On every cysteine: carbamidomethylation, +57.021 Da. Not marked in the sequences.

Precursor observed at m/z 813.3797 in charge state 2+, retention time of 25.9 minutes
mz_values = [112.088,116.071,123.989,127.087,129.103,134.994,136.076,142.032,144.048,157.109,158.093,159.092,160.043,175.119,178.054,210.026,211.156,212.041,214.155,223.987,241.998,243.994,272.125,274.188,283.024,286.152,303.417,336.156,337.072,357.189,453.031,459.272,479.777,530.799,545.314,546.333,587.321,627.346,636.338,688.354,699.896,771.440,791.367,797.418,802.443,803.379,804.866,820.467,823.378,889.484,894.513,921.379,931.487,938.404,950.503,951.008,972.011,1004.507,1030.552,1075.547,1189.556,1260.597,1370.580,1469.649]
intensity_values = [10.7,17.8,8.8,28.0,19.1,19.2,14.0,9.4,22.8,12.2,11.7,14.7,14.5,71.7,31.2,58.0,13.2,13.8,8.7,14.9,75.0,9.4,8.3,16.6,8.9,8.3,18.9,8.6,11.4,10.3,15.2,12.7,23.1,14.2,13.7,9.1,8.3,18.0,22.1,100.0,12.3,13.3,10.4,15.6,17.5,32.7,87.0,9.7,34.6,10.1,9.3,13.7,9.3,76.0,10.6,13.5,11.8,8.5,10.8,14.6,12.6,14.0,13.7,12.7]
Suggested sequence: RVGYMTDDWQAGAR, 0.90
Modified residues: none | Molecular formula: C69H104N22O22S | Calculated mass: 1624.7416 Da | Precursor error: +2.0 ppm | From protein: Putative (Glutamate-ammonia-ligase) adenylyltransferase, subunit A (Modular protein) (NITINOP_1785, A0A0S4KUA4) | Position in protein: 720-733
Annotation: 175.12 y1; 688.35 y6; 803.38 y7; 1370.58 y12; 1469.65 y13; 823.38 b7; 938.40 b8; 157.11 y1-H2O; 158.09 y1-NH3; 286.15 y3-NH3; 357.19 y4-NH3; 921.38 b8-NH3; 804.87 p-NH3^2+; 112.09 imm(R-NH3); 136.08 imm(Y); 159.09 imm(W)

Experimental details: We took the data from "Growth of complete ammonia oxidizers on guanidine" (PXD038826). The analysed material came from Candidatus Nitrospira inopinata. enzyme=trypsin. The spectra come from Q Exactive HF, and fragmentation was by HCD.